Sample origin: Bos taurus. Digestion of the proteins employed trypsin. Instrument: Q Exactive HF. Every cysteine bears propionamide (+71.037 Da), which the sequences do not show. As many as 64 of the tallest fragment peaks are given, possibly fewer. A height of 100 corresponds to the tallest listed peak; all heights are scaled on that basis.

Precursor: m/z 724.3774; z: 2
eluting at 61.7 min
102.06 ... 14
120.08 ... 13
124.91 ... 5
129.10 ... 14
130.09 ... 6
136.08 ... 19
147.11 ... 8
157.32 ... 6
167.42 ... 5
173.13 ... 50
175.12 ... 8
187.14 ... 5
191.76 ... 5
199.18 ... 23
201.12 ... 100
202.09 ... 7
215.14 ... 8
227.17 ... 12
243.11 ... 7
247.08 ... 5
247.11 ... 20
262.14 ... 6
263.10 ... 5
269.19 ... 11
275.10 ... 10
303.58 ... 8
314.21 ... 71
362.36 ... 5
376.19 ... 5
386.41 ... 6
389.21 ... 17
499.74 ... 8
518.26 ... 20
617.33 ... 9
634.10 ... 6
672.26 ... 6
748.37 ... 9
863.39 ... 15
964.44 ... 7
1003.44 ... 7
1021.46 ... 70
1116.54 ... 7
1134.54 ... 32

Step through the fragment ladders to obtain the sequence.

The precursor is at m/z 724.3774, its charge is 2+, and its neutral mass is 1446.740 Da.

The y ladder begins at 19.018 (water plus a proton) and is read from the C-terminus:
y1 147.11: +128.09 = K
y3 389.21: +242.10 = a gap consistent with N + Q
y4 518.26: +129.05 = E
y5 617.33: +99.07 = V
y6 748.37: +131.04 = M
y7 863.39: +115.02 = D
y8 964.44: +101.05 = T
y9 1021.46: +57.02 = G
y10 1134.54: +113.08 = L/I
End of the y ladder to MH+: 313.21 = an open gap

b ladder (N-terminus first), start = proton (1.007):
b2 201.12: +200.11 = a gap consistent with L/I + S, or T + V
b3 314.21: +113.09 = L/I

These steps get as far as (200.11 Da)LLGTDMVE(242.10 Da)K, leaving the gaps open. L is written for L/I.

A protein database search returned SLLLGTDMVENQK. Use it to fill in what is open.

SL accounts for the 200.11 gap (calc. 200.116).
NQ accounts for the 242.10 gap (calc. 242.102).
Its calculated mass is 1446.739 Da, and the precursor gives 1446.740.

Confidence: near certain
Fragment annotation:
mz,ion
147.11,y1
389.21,y3
518.26,y4
617.33,y5
748.37,y6
863.39,y7
964.44,y8
1021.46,y9
1134.54,y10
201.12,b2
314.21,b3
129.10,y1-18
130.09,y1-17
1003.44,y9-18
1116.54,y10-18
173.13,a2
199.18,internal LL-28
227.17,internal LL
243.11,internal NQ
102.06,immonium E